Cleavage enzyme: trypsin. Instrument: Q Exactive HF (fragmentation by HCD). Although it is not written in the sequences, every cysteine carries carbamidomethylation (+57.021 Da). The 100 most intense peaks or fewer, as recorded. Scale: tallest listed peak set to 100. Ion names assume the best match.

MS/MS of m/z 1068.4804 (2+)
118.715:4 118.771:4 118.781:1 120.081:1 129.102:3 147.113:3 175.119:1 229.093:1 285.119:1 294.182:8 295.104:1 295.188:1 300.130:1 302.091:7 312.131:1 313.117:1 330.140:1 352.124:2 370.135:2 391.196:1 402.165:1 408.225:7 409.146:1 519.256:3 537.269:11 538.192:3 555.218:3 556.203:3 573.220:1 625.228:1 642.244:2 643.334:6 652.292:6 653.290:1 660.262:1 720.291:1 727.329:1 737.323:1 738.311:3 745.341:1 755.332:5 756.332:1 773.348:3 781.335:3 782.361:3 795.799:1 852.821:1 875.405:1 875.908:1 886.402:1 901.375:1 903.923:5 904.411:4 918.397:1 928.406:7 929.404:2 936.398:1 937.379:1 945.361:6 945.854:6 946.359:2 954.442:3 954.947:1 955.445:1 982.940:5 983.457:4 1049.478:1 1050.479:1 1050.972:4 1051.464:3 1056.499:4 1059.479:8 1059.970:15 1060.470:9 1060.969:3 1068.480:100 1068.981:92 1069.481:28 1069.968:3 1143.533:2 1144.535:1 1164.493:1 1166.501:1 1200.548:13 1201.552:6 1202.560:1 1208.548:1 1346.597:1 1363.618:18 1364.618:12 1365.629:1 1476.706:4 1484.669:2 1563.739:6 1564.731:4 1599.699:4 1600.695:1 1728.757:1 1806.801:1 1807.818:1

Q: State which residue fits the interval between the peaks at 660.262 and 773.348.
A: Between the peaks lies a gap of 113.086, matching leucine or isoleucine (L/I), for which the residue mass is 113.084.

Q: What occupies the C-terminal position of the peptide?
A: K = lysine.

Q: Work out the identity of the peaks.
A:
F immonium 120.081
y1-H2O 129.102
y1 147.113
b3 229.093
y2 294.182
y2 iso1 295.188
b4-H2O 312.131
b4-NH3 313.117
b4 330.140
b5-NH3 370.135
y3-NH3 391.196
y3 408.225
y4-H2O 519.256
y4 537.269
b7-H2O 555.218
b7-NH3 556.203
b7 573.220
b8-H2O 642.244
y5 652.292
y5 iso1 653.290
b8 660.262
b9-H2O 755.332
b9-H2O iso1 756.332
b9 773.348
y6 781.335
y13^2 782.361
y15^2 875.405
y15^2 iso1 875.908
y16^2 903.923
b10-H2O 918.397
y7 928.406
y7 iso1 929.404
b10 936.398
y17^2 954.442
y17^2 iso1 954.947
y17^2 iso2 955.445
y18^2 982.940
y8 1056.499
parent-H2O^2 1059.479
parent-NH3^2 1059.970
parent-NH3^2 iso1 1060.470
parent-NH3^2 iso2 1060.969
parent^2 1068.480
parent^2 iso1 1068.981
parent^2 iso2 1069.481
y9 1143.533
y9 iso1 1144.535
y10 1200.548
y10 iso1 1201.552
y10 iso2 1202.560
b13 1208.548
y11-NH3 1346.597
y11 1363.618
y11 iso1 1364.618
y11 iso2 1365.629
y12 1476.706
b15 1484.669
y13 1563.739
y13 iso1 1564.731
b16 1599.699
b16 iso1 1600.695
b17 1728.757
y16 1806.801
y16 iso1 1807.818

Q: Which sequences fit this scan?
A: GNGTGGESIYGSKFEDENFK 0.99